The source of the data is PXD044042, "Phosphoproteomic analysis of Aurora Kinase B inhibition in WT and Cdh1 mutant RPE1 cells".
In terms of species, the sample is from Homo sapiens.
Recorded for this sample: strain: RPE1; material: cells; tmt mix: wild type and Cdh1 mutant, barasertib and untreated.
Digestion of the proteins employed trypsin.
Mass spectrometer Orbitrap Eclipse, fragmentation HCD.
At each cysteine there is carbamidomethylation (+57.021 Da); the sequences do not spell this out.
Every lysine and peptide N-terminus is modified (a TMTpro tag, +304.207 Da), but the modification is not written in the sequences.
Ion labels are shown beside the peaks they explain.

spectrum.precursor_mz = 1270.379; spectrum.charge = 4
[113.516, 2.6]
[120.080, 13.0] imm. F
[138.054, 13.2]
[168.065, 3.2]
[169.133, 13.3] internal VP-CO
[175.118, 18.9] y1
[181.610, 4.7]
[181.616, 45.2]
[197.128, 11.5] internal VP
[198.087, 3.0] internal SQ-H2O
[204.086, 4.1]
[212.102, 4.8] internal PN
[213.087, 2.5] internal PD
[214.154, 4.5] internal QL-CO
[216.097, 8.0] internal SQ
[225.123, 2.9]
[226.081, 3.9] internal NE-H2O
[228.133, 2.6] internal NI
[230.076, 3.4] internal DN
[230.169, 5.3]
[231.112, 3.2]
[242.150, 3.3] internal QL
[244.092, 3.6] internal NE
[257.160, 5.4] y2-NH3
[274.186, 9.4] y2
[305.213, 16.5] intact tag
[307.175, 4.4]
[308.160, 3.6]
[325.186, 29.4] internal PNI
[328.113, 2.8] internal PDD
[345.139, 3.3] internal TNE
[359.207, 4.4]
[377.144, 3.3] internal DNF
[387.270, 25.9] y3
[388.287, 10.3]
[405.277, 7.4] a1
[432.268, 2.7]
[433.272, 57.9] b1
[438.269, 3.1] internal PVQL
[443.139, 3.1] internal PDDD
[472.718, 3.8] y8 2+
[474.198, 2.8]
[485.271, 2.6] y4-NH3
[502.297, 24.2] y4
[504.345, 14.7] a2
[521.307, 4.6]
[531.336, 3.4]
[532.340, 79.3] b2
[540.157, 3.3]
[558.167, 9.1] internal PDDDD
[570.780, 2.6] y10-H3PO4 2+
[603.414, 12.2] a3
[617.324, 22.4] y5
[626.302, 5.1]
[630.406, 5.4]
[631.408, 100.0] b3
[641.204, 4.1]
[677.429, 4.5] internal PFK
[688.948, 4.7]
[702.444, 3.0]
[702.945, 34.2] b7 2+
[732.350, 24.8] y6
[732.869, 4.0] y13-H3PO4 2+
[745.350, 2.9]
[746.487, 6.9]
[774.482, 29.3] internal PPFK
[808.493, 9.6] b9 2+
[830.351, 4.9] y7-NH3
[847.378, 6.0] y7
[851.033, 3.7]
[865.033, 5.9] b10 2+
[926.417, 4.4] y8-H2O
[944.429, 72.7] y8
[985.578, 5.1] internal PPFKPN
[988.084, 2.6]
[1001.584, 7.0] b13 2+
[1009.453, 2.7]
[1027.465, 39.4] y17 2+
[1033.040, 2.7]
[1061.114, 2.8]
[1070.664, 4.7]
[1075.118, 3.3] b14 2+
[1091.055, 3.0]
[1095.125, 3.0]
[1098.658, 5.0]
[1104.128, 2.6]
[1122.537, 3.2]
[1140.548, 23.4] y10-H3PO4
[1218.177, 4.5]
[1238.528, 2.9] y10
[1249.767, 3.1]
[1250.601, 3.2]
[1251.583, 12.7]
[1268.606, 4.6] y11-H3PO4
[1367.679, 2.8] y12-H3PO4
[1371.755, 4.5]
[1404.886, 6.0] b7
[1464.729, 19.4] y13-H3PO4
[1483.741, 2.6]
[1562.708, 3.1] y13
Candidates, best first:
#1 QVVPPFKPNISGEFGLDNFDSQFTNEPVQLT(ph)PDDDDIVR	99%
Formula: C212[13C]14H344N51[15N]4O75P | Theoretical neutral mass: 5077.4883 Da | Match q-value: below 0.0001 | From protein: Protein kinase C iota type (PRKCI, P41743) | Location: 534-572 | Neutral mass: 5077.487 Da | Residues the ladder does not order: P4-K7, P8-N9, S11-E13, G15-Q22, F23-E26, P27-Q29, L30-T31